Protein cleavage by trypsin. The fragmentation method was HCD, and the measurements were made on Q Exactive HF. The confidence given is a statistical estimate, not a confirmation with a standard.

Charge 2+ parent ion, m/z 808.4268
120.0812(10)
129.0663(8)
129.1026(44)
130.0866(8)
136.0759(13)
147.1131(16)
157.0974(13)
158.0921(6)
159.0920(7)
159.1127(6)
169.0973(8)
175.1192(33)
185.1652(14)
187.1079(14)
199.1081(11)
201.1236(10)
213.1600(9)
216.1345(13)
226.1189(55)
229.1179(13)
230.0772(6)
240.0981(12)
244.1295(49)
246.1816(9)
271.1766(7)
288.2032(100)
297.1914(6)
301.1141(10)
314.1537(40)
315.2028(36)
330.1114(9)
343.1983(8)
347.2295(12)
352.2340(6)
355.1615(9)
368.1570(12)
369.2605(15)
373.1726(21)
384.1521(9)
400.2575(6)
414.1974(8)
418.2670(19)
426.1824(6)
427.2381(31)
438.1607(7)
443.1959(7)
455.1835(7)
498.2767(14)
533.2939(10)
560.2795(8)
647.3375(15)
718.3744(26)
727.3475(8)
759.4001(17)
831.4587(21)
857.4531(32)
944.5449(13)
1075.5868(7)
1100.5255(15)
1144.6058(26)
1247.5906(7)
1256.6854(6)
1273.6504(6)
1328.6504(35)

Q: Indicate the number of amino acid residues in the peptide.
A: 13 residues.

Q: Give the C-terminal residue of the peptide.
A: Arginine (R).

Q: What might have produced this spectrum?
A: LVRFPEDLENDIR, probability 99%

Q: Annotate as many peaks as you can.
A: 288.2032 y2; 1328.6504 b11; 175.1192 y1; 857.4531 b7; 759.4001 y6; 1100.5255 y9; 369.2605 b3; 185.1652 a2; 120.0812 imm(F); 213.1600 b2; 1247.5906 y10; 271.1766 y2-NH3; 158.0921 y1-NH3; 352.2340 b3-NH3

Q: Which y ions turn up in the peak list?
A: y1, y2, y6, y9 and y10.

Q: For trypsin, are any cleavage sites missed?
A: 1 left uncut: after R3.

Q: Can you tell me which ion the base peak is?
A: The ion at m/z 288.2032 is y2, corresponding to the last 2 residues (IR), charge 1+.